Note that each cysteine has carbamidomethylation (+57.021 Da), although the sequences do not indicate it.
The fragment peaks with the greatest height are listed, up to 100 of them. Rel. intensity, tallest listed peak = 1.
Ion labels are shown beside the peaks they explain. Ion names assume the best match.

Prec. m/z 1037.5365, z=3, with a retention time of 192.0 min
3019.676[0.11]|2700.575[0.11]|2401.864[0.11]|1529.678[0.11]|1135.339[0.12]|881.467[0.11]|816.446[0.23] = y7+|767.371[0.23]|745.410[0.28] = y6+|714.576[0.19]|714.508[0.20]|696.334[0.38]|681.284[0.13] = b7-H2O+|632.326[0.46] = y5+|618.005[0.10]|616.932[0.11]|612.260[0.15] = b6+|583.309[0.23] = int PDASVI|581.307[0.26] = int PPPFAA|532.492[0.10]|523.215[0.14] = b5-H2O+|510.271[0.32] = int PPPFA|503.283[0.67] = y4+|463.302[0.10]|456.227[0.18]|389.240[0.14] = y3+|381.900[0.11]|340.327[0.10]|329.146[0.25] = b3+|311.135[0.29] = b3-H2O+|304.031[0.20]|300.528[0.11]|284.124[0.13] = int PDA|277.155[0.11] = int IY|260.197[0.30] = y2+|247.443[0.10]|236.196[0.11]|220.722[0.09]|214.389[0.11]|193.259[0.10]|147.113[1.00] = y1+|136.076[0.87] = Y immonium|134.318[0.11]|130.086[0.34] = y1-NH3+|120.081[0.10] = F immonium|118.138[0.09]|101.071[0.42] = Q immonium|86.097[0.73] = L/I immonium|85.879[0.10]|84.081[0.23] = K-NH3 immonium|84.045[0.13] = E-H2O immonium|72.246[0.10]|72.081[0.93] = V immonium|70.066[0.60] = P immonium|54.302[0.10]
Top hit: EAQPDASVIYVPPPFAADAIIEAIENEIK
Chance of being right: 90%
Mods: none
Chemical formula: C142H220N32O46
Protein: Succinate--CoA ligase [ADP-forming] subunit alpha, mitochondrial (CNAG_03375, J9VY09)
Position in protein: 97-125
Order taken from the database: E1-Q3, P4-A6, S7-E22

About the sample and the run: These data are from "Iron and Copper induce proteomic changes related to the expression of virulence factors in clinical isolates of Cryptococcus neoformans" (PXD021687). The biological material was derived from Cryptococcus neoformans VNI. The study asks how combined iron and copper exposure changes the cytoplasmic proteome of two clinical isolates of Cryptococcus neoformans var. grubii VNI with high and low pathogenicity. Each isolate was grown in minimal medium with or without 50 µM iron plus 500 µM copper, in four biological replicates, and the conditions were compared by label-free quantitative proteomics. Recorded for this sample: strain: clinical isolate 2807 (VNI); material: cytoplasmic protein extract of yeast cells; medium: minimal medium. Protein cleavage by trypsin. The data come from Q Exactive HF.